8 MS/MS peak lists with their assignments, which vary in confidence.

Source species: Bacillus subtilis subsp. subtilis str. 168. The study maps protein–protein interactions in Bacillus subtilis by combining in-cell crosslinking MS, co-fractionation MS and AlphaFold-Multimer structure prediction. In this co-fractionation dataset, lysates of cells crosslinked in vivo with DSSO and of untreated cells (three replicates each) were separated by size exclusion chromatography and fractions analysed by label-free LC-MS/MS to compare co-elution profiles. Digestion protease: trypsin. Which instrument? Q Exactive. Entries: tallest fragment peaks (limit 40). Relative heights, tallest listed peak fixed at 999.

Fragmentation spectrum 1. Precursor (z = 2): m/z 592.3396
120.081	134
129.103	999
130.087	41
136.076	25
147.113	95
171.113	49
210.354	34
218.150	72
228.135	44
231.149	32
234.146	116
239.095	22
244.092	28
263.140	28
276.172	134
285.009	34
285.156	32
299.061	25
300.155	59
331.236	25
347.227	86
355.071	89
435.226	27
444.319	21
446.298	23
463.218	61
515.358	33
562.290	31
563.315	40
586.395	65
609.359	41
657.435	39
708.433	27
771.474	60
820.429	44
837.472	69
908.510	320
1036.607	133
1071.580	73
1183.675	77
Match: FKAEVYVLSK
Confidence: 0.99
Modifications: none
Molecular formula: C57H90N12O15
Theoretical neutral mass: 1182.6649 Da
Share of listed intensity explained: 73%
Backbone bonds with an ion: 9 of 9
From protein: Elongation factor Tu (tuf, P33166)
Location: 307-316
Annotation: imm F at 120.081, y1-H2O at 129.103, y1-NH3 at 130.087, imm Y at 136.076, y1 at 147.113, y2 at 234.146, b2 at 276.172, internal AEV at 300.155, y3 at 347.227, y4 at 446.298, internal AEVY at 463.218, y5 at 609.359, y6 at 708.433, b7-NH3 at 820.429, y7 at 837.472, y8 at 908.510, y9 at 1036.607, parent at 1183.675

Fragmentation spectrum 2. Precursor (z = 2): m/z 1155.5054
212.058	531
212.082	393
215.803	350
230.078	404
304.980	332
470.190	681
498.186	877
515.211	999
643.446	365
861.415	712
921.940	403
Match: ADDNVVDAEYEEVNDDQNKK
Confidence: 0.60
Competing matches: anything else, 0.40
Annotation: internal DN at 230.078, b5-NH3 at 498.186, b5 at 515.211, y7 at 861.415

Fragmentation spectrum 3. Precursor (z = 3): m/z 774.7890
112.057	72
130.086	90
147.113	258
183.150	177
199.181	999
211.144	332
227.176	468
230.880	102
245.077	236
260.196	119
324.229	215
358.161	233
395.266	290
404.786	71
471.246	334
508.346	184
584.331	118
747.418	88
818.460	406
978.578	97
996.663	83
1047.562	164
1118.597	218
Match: LIDEIPIIALLATQAEGTTVIK
Confidence: 0.90
Modifications: none
Molecular formula: C106H184N24O33
Theoretical neutral mass: 2321.3458 Da
Share of listed intensity explained: 94%
Backbone bonds with an ion: 10 of 21
From protein: 3-phosphoshikimate 1-carboxyvinyltransferase (aroA, P20691)
Location: 310-331
Annotation: y1-NH3 at 130.086, y1 at 147.113, internal IP-CO at 183.150, a2 at 199.181, internal IP at 211.144, b2 at 227.176, internal DE at 245.077, y2 at 260.196, internal IPI at 324.229, internal IDE at 358.161, internal PIIA at 395.266, b4 at 471.246, internal PIIAL at 508.346, b5 at 584.331, y7 at 747.418, y8 at 818.460, b9 at 978.578, y10 at 1047.562, y11 at 1118.597

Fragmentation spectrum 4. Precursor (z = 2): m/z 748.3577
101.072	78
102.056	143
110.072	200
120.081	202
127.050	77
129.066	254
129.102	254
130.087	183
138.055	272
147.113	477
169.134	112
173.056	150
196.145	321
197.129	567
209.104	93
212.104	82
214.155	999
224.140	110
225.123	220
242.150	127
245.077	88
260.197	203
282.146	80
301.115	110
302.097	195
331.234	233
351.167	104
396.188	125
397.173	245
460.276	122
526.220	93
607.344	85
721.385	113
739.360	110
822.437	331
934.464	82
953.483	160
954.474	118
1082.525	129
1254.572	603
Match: QIGDEMTNFEALK
Confidence: 0.99
Modifications: none
Molecular formula: C64H102N16O23S
Theoretical neutral mass: 1494.7024 Da
Share of listed intensity explained: 71%
Backbone bonds with an ion: 10 of 12
From protein: Dihydroorotase (pyrC, P25995)
Location: 129-141
Annotation: a1 at 101.072, imm E at 102.056, imm F at 120.081, y1-H2O at 129.102, y1-NH3 at 130.087, y1 at 147.113, internal GD at 173.056, a2 at 214.155, b2-H2O at 224.140, b2-NH3 at 225.123, b2 at 242.150, internal DE at 245.077, y2 at 260.197, b3-NH3 at 282.146, internal GDE at 302.097, y3 at 331.234, b4-H2O at 396.188, b4-NH3 at 397.173, y4 at 460.276, b5-NH3 at 526.220, y5 at 607.344, y6 at 721.385, parent-H2O^2 at 739.360, y7 at 822.437, y8 at 953.483, y9 at 1082.525, y11 at 1254.572

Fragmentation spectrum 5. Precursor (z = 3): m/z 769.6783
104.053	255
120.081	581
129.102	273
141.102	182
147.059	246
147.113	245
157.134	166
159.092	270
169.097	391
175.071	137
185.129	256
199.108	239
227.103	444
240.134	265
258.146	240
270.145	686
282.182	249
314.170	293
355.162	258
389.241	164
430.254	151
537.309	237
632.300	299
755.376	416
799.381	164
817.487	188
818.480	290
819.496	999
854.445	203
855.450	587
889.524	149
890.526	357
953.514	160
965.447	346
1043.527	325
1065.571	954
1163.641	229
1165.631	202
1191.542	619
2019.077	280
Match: IAELDEQMADPEFWNDQQK
Confidence: 0.90
Modifications: none
Molecular formula: C100H147N25O36S
Theoretical neutral mass: 2306.0161 Da
Share of listed intensity explained: 31%
Backbone bonds with an ion: 7 of 18
From protein: Peptide chain release factor 2 (prfB, P28367)
Location: 33-51
Annotation: imm M at 104.053, imm F at 120.081, y1-H2O at 129.102, y1 at 147.113, a2 at 157.134, imm W at 159.092, b2 at 185.129, y2-NH3 at 258.146, b3 at 314.170, y5 at 632.300, b7 at 799.381, y7 at 965.447, y9 at 1191.542

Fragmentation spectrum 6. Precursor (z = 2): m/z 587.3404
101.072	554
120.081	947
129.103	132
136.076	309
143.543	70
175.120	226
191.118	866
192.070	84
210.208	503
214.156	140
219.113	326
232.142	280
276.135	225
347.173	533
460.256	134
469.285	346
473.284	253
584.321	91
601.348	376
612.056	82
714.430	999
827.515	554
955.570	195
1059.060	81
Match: AFQILQQLGR
Confidence: 0.99
Modifications: none
Molecular formula: C53H88N16O14
Theoretical neutral mass: 1172.6666 Da
Share of listed intensity explained: 79%
Backbone bonds with an ion: 7 of 9
From protein: PTS system glucosamine-specific EIICBA component (gamP, P39816)
Location: 5-14
Annotation: imm Q at 101.072, imm F at 120.081, y1 at 175.120, a2 at 191.118, b2 at 219.113, y2 at 232.142, internal FQ at 276.135, b3 at 347.173, b4 at 460.256, y4 at 473.284, y5-NH3 at 584.321, y5 at 601.348, y6 at 714.430, y7 at 827.515, y8 at 955.570

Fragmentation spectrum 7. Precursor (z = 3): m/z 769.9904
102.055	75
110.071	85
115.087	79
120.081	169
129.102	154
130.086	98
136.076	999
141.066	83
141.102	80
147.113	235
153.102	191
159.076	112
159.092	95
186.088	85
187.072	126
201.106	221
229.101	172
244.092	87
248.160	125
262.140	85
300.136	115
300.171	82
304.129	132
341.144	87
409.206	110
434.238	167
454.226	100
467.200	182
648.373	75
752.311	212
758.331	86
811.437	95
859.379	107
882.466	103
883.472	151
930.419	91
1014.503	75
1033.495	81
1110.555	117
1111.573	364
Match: GETFDQYEGSTYATGEYFDK
Confidence: 0.90
Modifications: none
Molecular formula: C103H138N22O39
Theoretical neutral mass: 2306.9492 Da
Share of listed intensity explained: 42%
Backbone bonds with an ion: 7 of 19
From protein: Ribonucleoside-diphosphate reductase subunit alpha (nrdE, P50620)
Location: 511-530
Annotation: imm E at 102.055, imm F at 120.081, y1-H2O at 129.102, y1-NH3 at 130.086, imm Y at 136.076, y1 at 147.113, a2 at 159.076, b2 at 187.072, y2 at 262.140, y3 at 409.206, y6 at 758.331, y7 at 859.379, y8 at 930.419

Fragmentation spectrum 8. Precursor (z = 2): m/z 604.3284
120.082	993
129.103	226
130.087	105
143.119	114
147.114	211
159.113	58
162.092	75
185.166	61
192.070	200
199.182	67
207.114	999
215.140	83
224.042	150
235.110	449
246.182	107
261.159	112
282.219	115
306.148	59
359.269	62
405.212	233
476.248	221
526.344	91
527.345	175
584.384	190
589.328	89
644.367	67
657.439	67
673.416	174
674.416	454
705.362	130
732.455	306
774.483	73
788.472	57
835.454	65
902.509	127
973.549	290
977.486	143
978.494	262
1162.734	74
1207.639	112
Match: SFANMNALIVK
Confidence: 0.99
Modifications: none
Molecular formula: C54H90N14O15S
Theoretical neutral mass: 1206.6431 Da
Share of listed intensity explained: 49%
Backbone bonds with an ion: 7 of 10
From protein: Glycine--tRNA ligase beta subunit (glyS, P54381)
Location: 669-679
Annotation: imm F at 120.082, y1-H2O at 129.103, y1-NH3 at 130.087, y1 at 147.114, a2 at 207.114, b2 at 235.110, y2 at 246.182, b3 at 306.148, y3 at 359.269, y6 at 657.439, y7 at 788.472, y8 at 902.509, y9 at 973.549